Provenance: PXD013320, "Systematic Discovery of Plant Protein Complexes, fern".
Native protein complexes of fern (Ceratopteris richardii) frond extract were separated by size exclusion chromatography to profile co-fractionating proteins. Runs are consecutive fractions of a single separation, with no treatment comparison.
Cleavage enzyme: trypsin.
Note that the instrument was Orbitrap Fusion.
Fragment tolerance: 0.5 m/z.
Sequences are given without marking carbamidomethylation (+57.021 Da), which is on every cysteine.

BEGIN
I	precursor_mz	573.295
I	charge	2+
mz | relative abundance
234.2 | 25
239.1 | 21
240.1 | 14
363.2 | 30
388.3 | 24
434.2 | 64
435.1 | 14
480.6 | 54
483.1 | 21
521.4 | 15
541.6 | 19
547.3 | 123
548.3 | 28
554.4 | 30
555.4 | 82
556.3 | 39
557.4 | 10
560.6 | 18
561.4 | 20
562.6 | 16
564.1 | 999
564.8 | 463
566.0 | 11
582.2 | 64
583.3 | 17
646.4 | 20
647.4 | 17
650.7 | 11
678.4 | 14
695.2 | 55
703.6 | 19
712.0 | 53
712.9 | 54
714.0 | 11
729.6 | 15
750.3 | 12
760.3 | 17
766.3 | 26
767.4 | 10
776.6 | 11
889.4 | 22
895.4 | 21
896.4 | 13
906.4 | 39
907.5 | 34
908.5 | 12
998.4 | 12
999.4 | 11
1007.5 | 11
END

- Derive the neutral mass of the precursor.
  In daltons, 1144.575, from (m/z − 1.00728) × 2.

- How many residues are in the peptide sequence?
  It has 10 residues.

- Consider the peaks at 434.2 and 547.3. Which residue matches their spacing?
  Here the gap is 113.1, a match for leucine or isoleucine (L/I) with its residue mass of 113.1.

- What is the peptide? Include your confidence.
  * QQENVLAESK 99%

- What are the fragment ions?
  234.2 → y2
239.1 → b2-18
363.2 → y3
434.2 → y4
435.1 → y4 isotope
483.1 → b4-17
547.3 → y5
548.3 → y5 isotope
564.1 → parent-18(2+)
582.2 → b5-17
583.3 → b5-17 isotope
695.2 → b6-17
766.3 → b7-17
767.4 → b7-17 isotope
889.4 → y8
895.4 → b8-17
896.4 → b8-17 isotope

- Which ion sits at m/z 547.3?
  The peak at m/z 547.3 comes from y5, that is, the last 5 residues (LAESK), charge 1+.

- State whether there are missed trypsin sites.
  It has none.

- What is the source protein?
  Tubulin-specific chaperone A (KP509_02G029100, A0A8T2VFQ7), residues 51 to 60.

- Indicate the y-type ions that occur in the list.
  y2, y3, y4, y5 and y8.